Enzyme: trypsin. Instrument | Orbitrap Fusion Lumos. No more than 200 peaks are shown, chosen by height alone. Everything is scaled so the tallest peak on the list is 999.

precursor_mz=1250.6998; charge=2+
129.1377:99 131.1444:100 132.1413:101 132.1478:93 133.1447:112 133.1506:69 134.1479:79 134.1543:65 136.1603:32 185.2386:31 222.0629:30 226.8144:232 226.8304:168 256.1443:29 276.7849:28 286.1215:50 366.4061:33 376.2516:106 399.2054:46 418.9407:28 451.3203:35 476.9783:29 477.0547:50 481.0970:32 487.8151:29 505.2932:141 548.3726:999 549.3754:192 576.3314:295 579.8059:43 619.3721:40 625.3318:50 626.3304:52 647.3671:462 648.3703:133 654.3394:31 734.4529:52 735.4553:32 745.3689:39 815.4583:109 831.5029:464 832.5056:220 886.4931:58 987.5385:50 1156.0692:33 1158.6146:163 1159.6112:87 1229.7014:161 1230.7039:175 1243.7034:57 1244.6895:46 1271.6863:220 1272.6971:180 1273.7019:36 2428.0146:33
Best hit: (+304.21)-AEAAPAATGGGIPGMLPWPK(+304.21) [0.99]
PTMs: a TMTpro tag on the N-terminus and a TMTpro tag on K20 | Molecular formula: C102[13C]14H184N24[15N]4O30S | Monoisotopic mass: 2499.3805 Da | Precursor mass error: +1.8 ppm | Intensity explained: 83% | Cleavages seen: 13 of 19 | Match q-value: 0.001 | Observed mass: 2499.385 Da | Stretches of unproven order: P5-A6, P13-L16
Peak labels: 548.3726 = y(2) | 831.5029 = y(4) | 647.3671 = b(4) | 576.3314 = b(3) | 832.5056 = y(4) isotope | 1271.6863 = b(12) | 549.3754 = y(2) isotope | 1272.6971 = b(12) isotope | 1230.7039 = y(8) isotope | 1158.6146 = b(11) | 1229.7014 = y(8) | 505.2932 = b(2) | 648.3703 = b(4) isotope | 133.1447 = reporter | 815.4583 = b(6) | 376.2516 = b(1) | 132.1413 = reporter | 131.1444 = reporter | 129.1377 = reporter | 132.1478 = reporter | 1159.6112 = b(11) isotope | 134.1479 = reporter | 133.1506 = reporter | 134.1543 = reporter | 886.4931 = b(7) | 1243.7034 = a(12) | 734.4529 = y(3) | 987.5385 = b(8) | 286.1215 = int(PGM) | 399.2054 = int(IPGM) | 619.3721 = a(4) | 1273.7019 = b(12) 2nd isotope | 451.3203 = y(1) | 735.4553 = y(3) isotope